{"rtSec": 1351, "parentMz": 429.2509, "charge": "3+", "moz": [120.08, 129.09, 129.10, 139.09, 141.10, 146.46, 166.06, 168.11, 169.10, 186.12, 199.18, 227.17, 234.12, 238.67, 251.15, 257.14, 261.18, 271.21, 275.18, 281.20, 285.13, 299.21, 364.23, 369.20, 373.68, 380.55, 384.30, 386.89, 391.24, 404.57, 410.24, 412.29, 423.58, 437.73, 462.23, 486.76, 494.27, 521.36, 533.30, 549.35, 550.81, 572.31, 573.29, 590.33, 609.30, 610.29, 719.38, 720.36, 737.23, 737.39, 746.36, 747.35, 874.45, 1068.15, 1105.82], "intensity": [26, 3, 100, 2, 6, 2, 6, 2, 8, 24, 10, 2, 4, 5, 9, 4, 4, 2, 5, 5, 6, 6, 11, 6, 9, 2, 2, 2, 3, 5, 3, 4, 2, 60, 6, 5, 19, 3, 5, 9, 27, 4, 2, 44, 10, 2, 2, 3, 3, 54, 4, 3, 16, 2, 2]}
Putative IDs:
1. GKIIHFGTREK (confidence 99%)
Elemental formula: C58H96N18O15
Mass error: +0.5 ppm
Matched intensity: 85%
Protein's organism: Homo sapiens
Peak annotations: {"120.08": "imm(F)", "129.10": "y1-H2O", "141.10": "b3-H2O²⁺", "168.11": "b2-H2O", "169.10": "b2-NH3", "186.12": "b2", "199.18": "II-CO internal", "227.17": "II internal", "251.15": "IH internal", "257.14": "HF-CO internal", "271.21": "a3", "275.18": "b5²⁺", "281.20": "b3-H2O", "285.13": "HF internal", "299.21": "b3", "364.23": "IIH internal", "369.20": "y6²⁺", "384.30": "a4", "410.24": "y10³⁺", "412.29": "b4", "437.73": "y7²⁺", "494.27": "y8²⁺", "521.36": "a5", "533.30": "y4", "549.35": "b5", "550.81": "y9²⁺", "572.31": "y5-H2O", "573.29": "y5-NH3", "590.33": "y5", "719.38": "y6-H2O", "720.36": "y6-NH3", "737.39": "y6", "874.45": "y7"}

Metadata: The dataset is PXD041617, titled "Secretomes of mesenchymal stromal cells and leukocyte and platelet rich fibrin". The sample was obtained from Homo sapiens. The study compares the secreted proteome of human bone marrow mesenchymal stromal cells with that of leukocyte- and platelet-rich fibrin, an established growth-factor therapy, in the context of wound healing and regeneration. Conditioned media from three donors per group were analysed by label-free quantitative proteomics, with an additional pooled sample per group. Cleaved with trypsin. Acquired on LTQ Orbitrap Elite with HCD.